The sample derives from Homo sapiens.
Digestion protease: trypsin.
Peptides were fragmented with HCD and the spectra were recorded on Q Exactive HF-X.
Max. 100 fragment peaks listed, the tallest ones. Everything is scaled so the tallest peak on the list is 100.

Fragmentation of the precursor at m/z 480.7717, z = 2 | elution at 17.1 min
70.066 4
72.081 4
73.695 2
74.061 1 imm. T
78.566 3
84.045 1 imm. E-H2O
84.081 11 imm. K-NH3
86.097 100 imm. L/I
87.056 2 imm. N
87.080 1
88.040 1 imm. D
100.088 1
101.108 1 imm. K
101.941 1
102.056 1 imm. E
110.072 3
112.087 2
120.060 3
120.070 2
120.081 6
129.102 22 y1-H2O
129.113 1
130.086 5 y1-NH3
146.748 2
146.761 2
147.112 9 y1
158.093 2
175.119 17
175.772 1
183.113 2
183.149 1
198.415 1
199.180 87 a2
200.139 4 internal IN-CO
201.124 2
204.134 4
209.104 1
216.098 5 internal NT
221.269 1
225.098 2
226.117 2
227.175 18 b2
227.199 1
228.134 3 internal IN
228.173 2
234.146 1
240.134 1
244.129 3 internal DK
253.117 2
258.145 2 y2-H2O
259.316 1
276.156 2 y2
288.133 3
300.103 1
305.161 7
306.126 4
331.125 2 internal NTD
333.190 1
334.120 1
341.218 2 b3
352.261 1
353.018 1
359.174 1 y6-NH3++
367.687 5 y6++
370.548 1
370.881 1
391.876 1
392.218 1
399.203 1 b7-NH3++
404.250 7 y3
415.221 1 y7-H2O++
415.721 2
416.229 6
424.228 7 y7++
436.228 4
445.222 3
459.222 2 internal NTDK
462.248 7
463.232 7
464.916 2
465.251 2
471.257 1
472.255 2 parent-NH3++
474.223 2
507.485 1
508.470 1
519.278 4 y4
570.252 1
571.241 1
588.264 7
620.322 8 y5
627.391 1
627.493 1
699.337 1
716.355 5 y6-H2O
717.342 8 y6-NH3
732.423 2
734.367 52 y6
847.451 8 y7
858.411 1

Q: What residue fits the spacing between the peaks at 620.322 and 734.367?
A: Taking the difference yields 114.045, in agreement with asparagine (N), residue mass 114.043.

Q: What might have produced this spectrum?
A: LINTDKEK (0.99)

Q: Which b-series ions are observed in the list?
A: b2 and b3.

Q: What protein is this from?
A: Protein transport protein Sec24C (SEC24C, P53992), residues 663 to 670.

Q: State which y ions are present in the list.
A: y1, y2, y3, y4, y5, y6 and y7.